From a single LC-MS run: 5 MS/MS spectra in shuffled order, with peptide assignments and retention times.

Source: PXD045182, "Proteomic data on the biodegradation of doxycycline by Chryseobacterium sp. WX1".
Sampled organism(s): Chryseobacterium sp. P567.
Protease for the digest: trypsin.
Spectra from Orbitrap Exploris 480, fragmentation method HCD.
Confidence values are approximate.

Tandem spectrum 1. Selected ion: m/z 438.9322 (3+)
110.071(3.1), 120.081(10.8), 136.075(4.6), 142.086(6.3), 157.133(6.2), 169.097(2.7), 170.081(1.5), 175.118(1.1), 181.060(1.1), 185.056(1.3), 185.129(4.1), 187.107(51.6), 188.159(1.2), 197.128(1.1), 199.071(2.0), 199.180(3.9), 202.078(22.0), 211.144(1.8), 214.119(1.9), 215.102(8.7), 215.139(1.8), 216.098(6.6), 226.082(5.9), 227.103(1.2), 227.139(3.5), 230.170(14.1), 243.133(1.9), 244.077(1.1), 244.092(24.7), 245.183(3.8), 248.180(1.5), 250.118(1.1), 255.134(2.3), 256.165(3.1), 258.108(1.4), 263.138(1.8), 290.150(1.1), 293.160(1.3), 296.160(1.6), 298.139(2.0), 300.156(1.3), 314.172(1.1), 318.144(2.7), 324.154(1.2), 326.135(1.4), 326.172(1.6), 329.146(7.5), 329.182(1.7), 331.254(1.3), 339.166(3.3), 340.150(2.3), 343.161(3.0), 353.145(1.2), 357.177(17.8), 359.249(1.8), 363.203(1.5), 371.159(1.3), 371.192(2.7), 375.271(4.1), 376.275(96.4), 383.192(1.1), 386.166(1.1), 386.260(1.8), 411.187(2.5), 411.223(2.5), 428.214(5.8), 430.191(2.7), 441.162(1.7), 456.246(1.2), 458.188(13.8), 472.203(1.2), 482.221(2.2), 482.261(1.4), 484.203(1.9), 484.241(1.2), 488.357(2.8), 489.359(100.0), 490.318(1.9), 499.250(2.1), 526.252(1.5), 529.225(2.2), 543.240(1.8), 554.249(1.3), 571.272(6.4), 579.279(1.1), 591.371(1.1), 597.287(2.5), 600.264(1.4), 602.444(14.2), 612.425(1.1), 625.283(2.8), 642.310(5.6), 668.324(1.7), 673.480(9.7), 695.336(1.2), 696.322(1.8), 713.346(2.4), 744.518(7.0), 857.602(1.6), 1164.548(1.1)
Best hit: DVNELAAILK(tmt)
How sure: near certain
Marked peaks:
489.359,y2
376.275,y1
187.107,a2
244.092,internal-NE
357.177,internal-NEL
602.444,y3
230.170,intact tag
458.188,b4
673.480,y4
215.102,b2
329.146,b3
744.518,y5
216.098,internal-NE-CO
571.272,b5
157.133,internal-LA-CO
226.082,internal-NE-H2O
428.214,internal-NELA
642.310,b6
185.129,internal-LA
245.183,y2^2
339.166,internal-NEL-H2O
256.165,internal-LAA
343.161,internal-VNE
625.283,b6-NH3
430.191,a4
713.346,b7
214.119,internal-VN
243.133,internal-EL
215.139,internal-EL-CO
359.249,y1-NH3
696.322,b7-NH3
441.162,b4-NH3
857.602,y6
296.160,internal-ELA-H2O
554.249,b5-NH3
456.246,internal-VNEL
695.336,b7-H2O
314.172,internal-ELA
591.371,y9-H2O^2
RT: 40.7 min

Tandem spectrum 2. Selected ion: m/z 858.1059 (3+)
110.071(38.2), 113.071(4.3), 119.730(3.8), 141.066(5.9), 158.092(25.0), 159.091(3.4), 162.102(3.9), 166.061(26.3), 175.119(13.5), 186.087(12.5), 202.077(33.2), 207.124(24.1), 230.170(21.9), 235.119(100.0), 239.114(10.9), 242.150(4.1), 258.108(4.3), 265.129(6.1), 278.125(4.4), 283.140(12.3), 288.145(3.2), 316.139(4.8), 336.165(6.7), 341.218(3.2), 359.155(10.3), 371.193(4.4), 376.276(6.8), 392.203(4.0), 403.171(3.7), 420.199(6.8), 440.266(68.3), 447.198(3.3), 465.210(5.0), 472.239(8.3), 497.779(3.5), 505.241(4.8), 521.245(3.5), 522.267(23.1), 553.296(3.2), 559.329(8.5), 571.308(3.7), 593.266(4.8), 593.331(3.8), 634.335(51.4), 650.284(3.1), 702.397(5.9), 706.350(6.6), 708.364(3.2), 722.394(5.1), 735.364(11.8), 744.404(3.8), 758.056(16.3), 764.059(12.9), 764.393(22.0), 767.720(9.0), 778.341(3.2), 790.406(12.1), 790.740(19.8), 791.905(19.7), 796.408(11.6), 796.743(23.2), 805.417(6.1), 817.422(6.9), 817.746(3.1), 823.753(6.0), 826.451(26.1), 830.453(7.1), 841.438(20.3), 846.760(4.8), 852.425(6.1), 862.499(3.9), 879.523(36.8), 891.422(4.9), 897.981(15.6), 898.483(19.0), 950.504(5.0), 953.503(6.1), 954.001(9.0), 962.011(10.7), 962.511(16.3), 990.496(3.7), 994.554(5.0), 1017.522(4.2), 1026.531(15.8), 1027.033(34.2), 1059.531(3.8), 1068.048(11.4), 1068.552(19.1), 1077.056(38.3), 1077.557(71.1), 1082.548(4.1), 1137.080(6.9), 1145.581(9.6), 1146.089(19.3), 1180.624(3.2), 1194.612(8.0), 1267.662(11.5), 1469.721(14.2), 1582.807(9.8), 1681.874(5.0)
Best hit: NAPHTEQLVISDSWDK(tmt)PYSR
How sure: near certain
Marked peaks:
235.119,internal-PH
1077.557,y16^2 13C
440.266,y5^2
634.335,y8^2
1077.056,y16^2
110.071,imm H
879.523,y5
1027.033,y15^2 13C
158.092,a2
207.124,internal-PH-CO
796.743,y18^3 13C
522.267,y4
764.393,y17^3 13C
230.170,intact tag
841.438,y12^2
791.905,y11^2
1146.089,y17^2 13C
1068.552,y16-NH3^2
898.483,y13^2 13C
962.511,y14^2 13C
1026.531,y15^2
897.981,y13^2
1469.721,y10
175.119,y1
764.059,y17^3
186.087,b2
283.140,b3
735.364,y10^2
796.408,y18^3
1267.662,y8
1068.048,y16-H2O^2
239.114,internal-HT
962.011,y14^2
359.155,internal-TEQ
1582.807,y11
1145.581,y17^2
954.001,y14-NH3^2 13C
472.239,internal-TEQL
1137.080,y17-NH3^2
420.199,b4
336.165,internal-PHT
706.350,internal-PHTEQL
953.503,y14-NH3^2
265.129,b3-H2O
852.425,precursor-NH3^3
994.554,y6
465.210,internal-PHTE
1681.874,y12
891.422,b8
593.266,internal-PHTEQ
505.241,y4-NH3
371.193,internal-EQL
258.108,internal-EQ
242.150,internal-QL
392.203,a4
862.499,y5-NH3
990.496,b9
403.171,b4-NH3
521.245,b5
497.779,y6^2
159.091,imm W
341.218,internal-QLV
1180.624,y7
778.341,b7
650.284,b6
RT: 28.6 min

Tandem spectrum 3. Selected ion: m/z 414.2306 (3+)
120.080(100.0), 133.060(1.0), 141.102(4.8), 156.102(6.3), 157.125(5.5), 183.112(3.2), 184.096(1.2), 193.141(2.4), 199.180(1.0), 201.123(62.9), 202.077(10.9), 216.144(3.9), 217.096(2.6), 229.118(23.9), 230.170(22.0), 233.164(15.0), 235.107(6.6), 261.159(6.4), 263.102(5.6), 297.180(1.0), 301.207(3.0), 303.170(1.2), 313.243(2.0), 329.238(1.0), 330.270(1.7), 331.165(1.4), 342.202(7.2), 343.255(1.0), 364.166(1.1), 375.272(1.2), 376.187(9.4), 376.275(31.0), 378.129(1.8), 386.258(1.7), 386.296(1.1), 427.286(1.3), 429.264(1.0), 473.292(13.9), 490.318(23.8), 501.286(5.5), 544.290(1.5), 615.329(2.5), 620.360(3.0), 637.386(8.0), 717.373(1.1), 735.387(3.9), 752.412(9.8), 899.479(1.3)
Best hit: DILFDFNK(tmt)
How sure: near certain
Marked peaks:
120.080,imm F
201.123,a2
376.275,y1
229.118,b2
490.318,y2
230.170,intact tag
233.164,internal-LF-CO
473.292,y2-NH3
752.412,y4
376.187,internal-LFD
637.386,y3
342.202,b3
235.107,internal-FD-CO
261.159,internal-LF
263.102,internal-FD
735.387,y4-NH3
620.360,y3-NH3
899.479,y5
RT: 38.6 min

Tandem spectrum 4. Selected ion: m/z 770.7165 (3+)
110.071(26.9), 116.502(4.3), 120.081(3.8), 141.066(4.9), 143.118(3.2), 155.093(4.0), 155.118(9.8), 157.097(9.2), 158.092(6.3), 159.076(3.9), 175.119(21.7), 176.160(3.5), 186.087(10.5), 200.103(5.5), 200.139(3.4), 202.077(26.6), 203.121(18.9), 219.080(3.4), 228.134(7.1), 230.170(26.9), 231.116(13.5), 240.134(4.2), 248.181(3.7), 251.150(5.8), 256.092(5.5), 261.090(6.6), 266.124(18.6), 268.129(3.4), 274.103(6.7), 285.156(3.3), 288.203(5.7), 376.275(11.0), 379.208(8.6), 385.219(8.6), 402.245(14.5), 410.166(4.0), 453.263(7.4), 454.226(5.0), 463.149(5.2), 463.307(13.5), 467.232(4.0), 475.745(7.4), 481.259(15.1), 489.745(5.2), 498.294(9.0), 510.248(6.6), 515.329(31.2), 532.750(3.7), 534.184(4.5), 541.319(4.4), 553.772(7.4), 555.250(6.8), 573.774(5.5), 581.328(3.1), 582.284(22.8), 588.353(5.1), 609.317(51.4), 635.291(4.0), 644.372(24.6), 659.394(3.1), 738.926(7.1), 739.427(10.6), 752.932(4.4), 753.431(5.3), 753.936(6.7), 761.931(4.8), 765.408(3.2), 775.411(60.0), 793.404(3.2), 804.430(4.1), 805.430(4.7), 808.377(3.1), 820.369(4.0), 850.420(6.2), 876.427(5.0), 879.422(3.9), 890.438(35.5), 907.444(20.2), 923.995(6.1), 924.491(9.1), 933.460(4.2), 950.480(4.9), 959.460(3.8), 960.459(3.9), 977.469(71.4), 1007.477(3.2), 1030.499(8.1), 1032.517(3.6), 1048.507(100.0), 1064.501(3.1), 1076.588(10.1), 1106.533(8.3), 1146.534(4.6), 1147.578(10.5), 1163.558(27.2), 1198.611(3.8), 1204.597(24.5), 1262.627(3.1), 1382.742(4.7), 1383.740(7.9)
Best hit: VMIHQPSGGAQGVASDMEINLR
How sure: near certain
Marked peaks:
1048.507,y9
977.469,y8
775.411,y6
609.317,b5
890.438,y7
515.329,y4
1163.558,b12
110.071,imm H
644.372,y5
1204.597,y11
582.284,b12^2
175.119,y1
907.444,b9
203.121,a2
266.124,internal-HQ
481.259,b4
402.245,y3
231.116,b2
1147.578,y10
186.087,internal-QG
157.097,internal-GV
385.219,y3-NH3
379.208,y6-H2O^2
1106.533,b11
1030.499,y9-H2O
553.772,b11^2
453.263,a4
228.134,internal-IN
274.103,internal-ASD
510.248,internal-MIHQ
261.090,internal-ME
158.092,y1-NH3
850.420,b8
251.150,internal-IH
288.203,y2
200.103,internal-AQ
256.092,internal-ASD-H2O
573.774,b12-NH3^2
489.745,b10^2
463.149,internal-SDME
454.226,b9^2
141.066,internal-AS-H2O
1146.534,b12-NH3
960.459,y8-H2O 13C
159.076,internal-AS
959.460,y8-H2O
200.139,internal-IN-CO
285.156,internal-QGV
793.404,b7
765.408,a7
1262.627,b13
RT: 29.1 min

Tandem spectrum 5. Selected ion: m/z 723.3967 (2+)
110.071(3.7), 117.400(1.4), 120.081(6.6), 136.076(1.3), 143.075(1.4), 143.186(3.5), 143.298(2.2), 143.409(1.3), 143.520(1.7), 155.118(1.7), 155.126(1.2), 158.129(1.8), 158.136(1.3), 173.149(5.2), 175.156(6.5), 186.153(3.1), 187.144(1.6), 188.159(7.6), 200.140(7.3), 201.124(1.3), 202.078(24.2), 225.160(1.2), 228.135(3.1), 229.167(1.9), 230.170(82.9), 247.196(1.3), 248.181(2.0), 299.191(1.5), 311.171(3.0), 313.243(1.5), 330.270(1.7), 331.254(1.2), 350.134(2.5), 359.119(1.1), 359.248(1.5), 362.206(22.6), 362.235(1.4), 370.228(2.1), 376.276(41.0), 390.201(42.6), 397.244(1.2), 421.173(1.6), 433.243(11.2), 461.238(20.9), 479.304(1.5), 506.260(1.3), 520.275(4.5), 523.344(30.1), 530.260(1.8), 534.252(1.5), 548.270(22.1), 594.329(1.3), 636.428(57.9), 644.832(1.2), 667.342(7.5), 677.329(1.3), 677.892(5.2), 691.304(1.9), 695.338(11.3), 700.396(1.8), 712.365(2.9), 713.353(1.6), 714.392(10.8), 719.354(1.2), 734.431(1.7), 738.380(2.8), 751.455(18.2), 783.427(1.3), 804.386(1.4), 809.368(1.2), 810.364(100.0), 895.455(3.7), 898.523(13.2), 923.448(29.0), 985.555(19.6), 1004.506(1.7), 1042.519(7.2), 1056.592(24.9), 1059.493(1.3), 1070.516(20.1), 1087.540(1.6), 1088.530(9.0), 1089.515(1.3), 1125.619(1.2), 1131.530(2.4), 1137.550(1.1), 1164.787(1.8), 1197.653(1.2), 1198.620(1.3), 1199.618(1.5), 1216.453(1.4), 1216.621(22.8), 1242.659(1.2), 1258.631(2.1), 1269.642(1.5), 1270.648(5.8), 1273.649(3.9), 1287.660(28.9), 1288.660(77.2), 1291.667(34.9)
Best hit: (tmt)-C(cam)ASFDLFK(tmt)
How sure: near certain
Marked peaks:
810.364,b5
230.170,intact tag
636.428,y3
390.201,b1
376.276,y1
523.344,y2
923.448,b6
1056.592,y7
362.206,a1
548.270,b3
461.238,b2
1070.516,b7
985.555,y6
751.455,y4
898.523,y5
695.338,b4
433.243,a2
714.392,precursor-H2O^2
667.342,a4
1042.519,a7
120.081,imm F
520.275,a3
895.455,a6
350.134,internal-SFD
530.260,b3-H2O
734.431,y4-NH3
421.173,internal-ASFD
359.248,y1-NH3
677.329,b4-H2O
RT: 37.6 min